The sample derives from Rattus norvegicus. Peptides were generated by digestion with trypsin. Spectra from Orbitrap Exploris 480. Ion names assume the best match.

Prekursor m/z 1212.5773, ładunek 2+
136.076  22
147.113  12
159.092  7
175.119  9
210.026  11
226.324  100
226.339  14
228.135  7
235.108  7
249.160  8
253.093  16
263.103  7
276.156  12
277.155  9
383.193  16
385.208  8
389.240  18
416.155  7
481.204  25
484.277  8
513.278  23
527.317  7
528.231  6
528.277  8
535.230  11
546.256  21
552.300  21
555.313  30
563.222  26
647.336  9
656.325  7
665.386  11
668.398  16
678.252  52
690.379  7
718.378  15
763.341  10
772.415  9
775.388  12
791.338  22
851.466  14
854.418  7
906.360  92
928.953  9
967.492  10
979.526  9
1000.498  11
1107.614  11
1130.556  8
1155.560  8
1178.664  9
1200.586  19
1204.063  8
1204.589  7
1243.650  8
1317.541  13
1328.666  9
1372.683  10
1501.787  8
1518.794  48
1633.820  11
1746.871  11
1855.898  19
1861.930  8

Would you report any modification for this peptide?
No, nothing to report.

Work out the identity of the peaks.
136.076: Y immonium; 147.113: y1; 159.092: W immonium; 235.108: a2; 249.160: internal LY-28; 253.093: internal HD; 263.103: b2; 276.156: y2; 277.155: internal LY; 389.240: y3; 416.155: internal YHD; 481.204: internal HDLD; 535.230: a4; 552.300: y4; 563.222: b4; 665.386: y5; 678.252: b5; 763.341: a6; 791.338: b6; 851.466: y6; 906.360: b7; 979.526: y7; 1107.614: y8; 1178.664: y9; 1204.063: precursor-17^2; 1317.541: b11; 1518.794: y12; 1633.820: y13; 1861.930: y15

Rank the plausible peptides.
DFYHDLDPNEAKQWLYLEK
Estimated confidence: almost certain, 99%

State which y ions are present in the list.
y1, y2, y3, y4, y5, y6, y7, y8, y9, y12, y13 and y15.

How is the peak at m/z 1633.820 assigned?
That peak, m/z 1633.820, is y13: the last 13 residues (DPNEAKQWLYLEK), charge 1+.

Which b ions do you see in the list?
b2, b4, b5, b6, b7 and b11.

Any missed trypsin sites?
Yes, 1; the enzyme did not cut after K12.